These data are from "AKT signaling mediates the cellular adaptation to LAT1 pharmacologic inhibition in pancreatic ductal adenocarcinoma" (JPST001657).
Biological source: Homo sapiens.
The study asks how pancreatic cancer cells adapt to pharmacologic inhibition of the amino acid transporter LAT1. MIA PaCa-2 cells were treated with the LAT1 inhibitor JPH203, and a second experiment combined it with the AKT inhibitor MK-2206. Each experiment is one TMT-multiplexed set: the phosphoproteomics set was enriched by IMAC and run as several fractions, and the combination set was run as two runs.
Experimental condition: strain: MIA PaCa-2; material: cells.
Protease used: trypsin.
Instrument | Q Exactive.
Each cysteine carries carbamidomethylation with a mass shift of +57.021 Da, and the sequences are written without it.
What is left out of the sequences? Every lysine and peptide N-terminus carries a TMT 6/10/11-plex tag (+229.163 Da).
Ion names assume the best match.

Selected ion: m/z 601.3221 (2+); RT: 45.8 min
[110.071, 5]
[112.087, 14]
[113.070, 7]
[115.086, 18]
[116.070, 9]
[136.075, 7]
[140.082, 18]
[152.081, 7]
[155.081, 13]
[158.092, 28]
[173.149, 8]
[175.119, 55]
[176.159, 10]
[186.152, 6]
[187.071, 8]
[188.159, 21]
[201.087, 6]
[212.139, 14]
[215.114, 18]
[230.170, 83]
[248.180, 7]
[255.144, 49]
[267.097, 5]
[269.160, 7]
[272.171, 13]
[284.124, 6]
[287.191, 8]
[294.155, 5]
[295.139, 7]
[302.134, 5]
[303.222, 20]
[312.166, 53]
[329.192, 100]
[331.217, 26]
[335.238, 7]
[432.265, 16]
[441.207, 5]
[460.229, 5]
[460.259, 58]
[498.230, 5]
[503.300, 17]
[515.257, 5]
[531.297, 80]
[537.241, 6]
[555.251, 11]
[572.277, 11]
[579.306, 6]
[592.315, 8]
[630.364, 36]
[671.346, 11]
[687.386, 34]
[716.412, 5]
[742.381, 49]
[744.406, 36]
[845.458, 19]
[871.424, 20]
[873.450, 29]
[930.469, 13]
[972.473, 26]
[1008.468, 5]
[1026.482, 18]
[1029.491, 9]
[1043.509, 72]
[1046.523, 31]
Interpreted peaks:
112.087  R-NH3 immonium
155.081  GP internal
158.092  y1-NH3
175.119  y1
187.071  GE internal
201.087  EA internal
230.170  tag ion
255.144  y2-NH3
272.171  y2
284.124  EGP internal
303.222  a1
312.166  y3-NH3
329.192  y3
331.217  b1
432.265  a2
441.207  y4-NH3
460.259  b2
498.230  y5-NH3
503.300  a3
515.257  y5
531.297  b3
555.251  y6-NH3
572.277  y6
592.315  precursor-H2O 2+
630.364  b4
671.346  y7
687.386  b5
716.412  a6
742.381  y8
744.406  b6
845.458  a7
871.424  y9
873.450  b7
930.469  b8
Putative IDs:
  TEAVGGEGPR (very strong, 99%)
Error: -0.4 ppm
Matched intensity: 71%
Protein match: Protein spire homolog 1 (SPIRE1, Q08AE8)
Protein's organism: Homo sapiens
Neutral mass: 1200.630 Da
Stretches of unproven order: none